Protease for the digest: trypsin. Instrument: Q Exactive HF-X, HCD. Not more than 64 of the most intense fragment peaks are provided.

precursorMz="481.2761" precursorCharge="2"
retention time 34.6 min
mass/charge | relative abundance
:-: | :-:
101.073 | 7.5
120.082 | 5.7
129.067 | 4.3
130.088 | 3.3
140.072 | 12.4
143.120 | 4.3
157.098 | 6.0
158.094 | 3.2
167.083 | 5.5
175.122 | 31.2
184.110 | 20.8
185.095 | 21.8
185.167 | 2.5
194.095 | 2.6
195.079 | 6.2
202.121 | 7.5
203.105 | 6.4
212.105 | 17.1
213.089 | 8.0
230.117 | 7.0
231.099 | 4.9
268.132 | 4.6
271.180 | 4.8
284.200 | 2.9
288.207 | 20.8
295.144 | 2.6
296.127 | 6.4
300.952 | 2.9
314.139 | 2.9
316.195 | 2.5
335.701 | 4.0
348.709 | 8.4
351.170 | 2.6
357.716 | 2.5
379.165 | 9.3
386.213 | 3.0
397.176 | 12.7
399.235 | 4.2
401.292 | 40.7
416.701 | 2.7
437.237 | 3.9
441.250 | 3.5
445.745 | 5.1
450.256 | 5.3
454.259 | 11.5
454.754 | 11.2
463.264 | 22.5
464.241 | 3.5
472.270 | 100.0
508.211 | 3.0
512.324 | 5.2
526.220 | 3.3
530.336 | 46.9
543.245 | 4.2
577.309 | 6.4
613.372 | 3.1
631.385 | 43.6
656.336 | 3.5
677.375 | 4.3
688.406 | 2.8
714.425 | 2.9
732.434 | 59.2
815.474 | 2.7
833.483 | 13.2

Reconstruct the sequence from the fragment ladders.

The precursor's neutral mass is 960.538 Da, given m/z 481.2761 and charge 2+.

The y series is read from the C-terminus and starts from water plus a proton (19.018):
y1 175.122: +156.104 = R
y2 288.207: +113.085 = L/I
y3 401.292: +113.085 = L/I
y4 530.336: +129.044 = E
y5 631.385: +101.049 = T
y6 732.434: +101.049 = T
y7 833.483: +101.049 = T
The last y ion falls 128.06 short of MH+, which corresponds to Q

Peptide matched to the spectrum: QTTTEILR, computed mass 960.524 Da. The ladders do not distinguish L from I.

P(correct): 99%
Assigned peaks:
472.270 precursor-H2O++
732.434 y6
530.336 y4
631.385 y5
401.292 y3
175.122 y1
185.095 int. TT-H2O
288.207 y2
212.105 b2-H2O
833.483 y7
213.089 b2-NH3
202.121 a2
101.073 a1
230.117 b2
203.105 int. TT
512.324 y4-H2O
231.099 int. TE
271.180 y2-NH3
543.245 b5-H2O
656.336 b6-H2O
158.094 y1-NH3
613.372 y5-H2O
714.425 y6-H2O
314.139 b3-NH3
815.474 y7-H2O
357.716 y6-H2O++
316.195 y5++